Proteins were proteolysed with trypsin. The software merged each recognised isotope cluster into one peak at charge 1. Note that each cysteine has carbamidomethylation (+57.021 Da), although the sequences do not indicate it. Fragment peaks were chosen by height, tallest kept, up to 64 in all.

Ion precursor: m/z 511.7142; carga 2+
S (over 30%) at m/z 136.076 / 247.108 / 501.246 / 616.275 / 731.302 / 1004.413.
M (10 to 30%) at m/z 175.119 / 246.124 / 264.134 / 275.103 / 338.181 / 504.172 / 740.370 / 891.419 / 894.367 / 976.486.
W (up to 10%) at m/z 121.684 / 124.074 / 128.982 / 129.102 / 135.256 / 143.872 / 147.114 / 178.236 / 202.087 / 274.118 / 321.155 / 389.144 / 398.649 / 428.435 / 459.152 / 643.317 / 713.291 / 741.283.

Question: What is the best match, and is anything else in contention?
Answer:
1. QYDDYYR 99%

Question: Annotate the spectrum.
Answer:
175.119,y1
338.181,y2
501.246,y3
616.275,y4
731.302,y5
894.367,y6
321.155,y2-NH3
713.291,y5-H2O
274.118,b2-H2O
275.103,b2-NH3
389.144,b3-H2O
504.172,b4-H2O
264.134,a2
136.076,immonium Y

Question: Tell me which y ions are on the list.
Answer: y1, y2, y3, y4, y5 and y6.

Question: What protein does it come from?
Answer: SFRICE_011764 (SFRICE_011764, A0A2H1VI69, Spodoptera frugiperda), residues 150 to 156 (not unique: other genes encoding it, 2).